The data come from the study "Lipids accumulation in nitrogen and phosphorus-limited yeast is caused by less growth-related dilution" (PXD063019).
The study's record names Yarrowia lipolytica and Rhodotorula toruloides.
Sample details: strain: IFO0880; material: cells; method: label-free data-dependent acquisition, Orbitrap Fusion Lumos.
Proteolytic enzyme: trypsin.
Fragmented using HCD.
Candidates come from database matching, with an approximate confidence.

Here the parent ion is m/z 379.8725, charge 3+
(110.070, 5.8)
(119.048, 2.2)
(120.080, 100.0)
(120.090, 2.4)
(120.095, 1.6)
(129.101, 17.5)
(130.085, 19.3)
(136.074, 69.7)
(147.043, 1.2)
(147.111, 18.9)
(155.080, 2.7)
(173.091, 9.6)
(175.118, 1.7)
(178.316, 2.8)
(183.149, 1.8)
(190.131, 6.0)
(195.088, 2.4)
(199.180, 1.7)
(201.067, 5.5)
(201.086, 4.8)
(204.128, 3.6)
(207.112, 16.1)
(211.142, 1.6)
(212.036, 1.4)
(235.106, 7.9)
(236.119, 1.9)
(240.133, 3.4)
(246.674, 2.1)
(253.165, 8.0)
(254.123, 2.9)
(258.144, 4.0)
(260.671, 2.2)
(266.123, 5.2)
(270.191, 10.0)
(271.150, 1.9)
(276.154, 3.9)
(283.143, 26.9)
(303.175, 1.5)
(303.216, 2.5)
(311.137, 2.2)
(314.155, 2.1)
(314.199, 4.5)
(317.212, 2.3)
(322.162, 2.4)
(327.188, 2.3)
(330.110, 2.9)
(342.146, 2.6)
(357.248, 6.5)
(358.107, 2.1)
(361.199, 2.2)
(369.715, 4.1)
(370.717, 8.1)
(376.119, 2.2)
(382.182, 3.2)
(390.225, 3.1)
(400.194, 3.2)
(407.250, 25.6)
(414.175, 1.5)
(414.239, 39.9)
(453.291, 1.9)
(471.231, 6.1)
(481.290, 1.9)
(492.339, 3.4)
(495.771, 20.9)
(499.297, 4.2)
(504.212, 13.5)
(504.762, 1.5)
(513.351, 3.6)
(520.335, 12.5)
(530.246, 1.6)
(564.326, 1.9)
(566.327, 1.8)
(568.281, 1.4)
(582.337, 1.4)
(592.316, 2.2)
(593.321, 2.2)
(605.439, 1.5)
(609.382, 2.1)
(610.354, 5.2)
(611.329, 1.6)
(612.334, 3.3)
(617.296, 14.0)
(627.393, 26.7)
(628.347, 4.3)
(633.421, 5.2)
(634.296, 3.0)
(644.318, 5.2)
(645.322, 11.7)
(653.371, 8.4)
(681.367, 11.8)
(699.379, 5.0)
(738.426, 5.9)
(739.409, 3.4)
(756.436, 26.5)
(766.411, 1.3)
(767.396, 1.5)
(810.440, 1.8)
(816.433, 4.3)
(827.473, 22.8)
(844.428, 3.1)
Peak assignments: 147.111 -> y1 +K, 357.248 -> y3 +PL, 513.351 -> y4 +R, 627.393 -> y5 +N, 314.199 -> y5^2, 756.436 -> y6 +E, 827.473 -> y7 +A, 414.239 -> y7^2, 495.771 -> y8^2 +Y, 311.137 -> b2 +FY, 129.101 -> y1-H2O, 130.085 -> y1-NH3, 738.426 -> y6-H2O, 739.409 -> y6-NH3, 369.715 -> y6-H2O^2, 810.440 -> y7-NH3, 283.143 -> a2, 173.091 -> int AE-CO, 183.149 -> int PL-CO, 201.086 -> int AE, 207.112 -> int YA-CO, 211.142 -> int PL, 235.106 -> int YA, 271.150 -> int NR, 382.182 -> int ENR-H2O, 400.194 -> int ENR, 471.231 -> int AENR, 481.290 -> int NRPL, 120.080 -> Imm-F, 136.074 -> Imm-Y
Possible sequences:
1. FYAENRPLK (confident)
PTMs: none
Error: -1.9 ppm
Cleavages seen: 7 of 8
Neutral mass: 1136.596 Da
Residues the ladder does not order: P7-L8